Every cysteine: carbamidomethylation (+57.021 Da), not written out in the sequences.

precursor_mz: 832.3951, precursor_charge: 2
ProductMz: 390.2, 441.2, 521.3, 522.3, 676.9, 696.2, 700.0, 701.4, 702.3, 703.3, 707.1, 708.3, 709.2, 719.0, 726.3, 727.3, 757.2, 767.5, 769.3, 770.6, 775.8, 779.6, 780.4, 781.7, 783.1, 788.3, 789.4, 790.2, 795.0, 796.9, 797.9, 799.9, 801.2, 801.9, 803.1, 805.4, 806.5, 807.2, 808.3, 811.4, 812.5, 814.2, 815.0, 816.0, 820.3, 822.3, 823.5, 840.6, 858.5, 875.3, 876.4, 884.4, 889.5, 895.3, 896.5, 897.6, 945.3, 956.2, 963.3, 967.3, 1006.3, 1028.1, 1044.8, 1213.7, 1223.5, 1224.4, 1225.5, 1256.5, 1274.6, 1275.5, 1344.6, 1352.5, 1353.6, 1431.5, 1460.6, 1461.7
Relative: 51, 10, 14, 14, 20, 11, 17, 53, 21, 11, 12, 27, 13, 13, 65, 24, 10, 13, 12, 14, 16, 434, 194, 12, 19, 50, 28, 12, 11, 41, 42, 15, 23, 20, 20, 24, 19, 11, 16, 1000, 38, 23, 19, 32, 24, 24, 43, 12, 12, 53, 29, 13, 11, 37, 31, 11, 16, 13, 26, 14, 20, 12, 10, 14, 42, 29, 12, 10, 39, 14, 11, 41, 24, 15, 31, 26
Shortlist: {"IVVEGCMSSPDVWGK": "99%"}
Mods: only the fixed ones
Formula: C72H114N18O23S2
Error: +0.7 ppm
Share of listed intensity explained: 20%
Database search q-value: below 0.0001
Measured neutral mass: 1662.776 Da
Order not fixed by the main ion series: I1-V2, G5-C6, P10-V12, G14-K15
Fragment assignments:
390.2 → y3
701.4 → y6
702.3 → y6 13C
726.3 → y13 2+
788.3 → y7
823.5 → p-H2O 2+
875.3 → y8
876.4 → b8
963.3 → b9
1006.3 → y9
1223.5 → y11
1224.4 → y11 13C
1274.6 → b12
1275.5 → b12 13C
1352.5 → y12
1353.6 → y12 13C
1460.6 → b13
1461.7 → b13 13C

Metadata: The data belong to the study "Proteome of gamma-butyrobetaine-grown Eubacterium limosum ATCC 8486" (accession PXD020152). Sample from Eubacterium limosum. The sample: strain: ATCC 8486; genome: CP019962.1; material: cells; treatment: gamma-butyrobetaine as growth substrate; dose: 50 mM; medium: defined anaerobic low salt medium. The proteins had been digested by trypsin. Instrument | Orbitrap Fusion. MS2 resolution: low (0.5 m/z tolerance).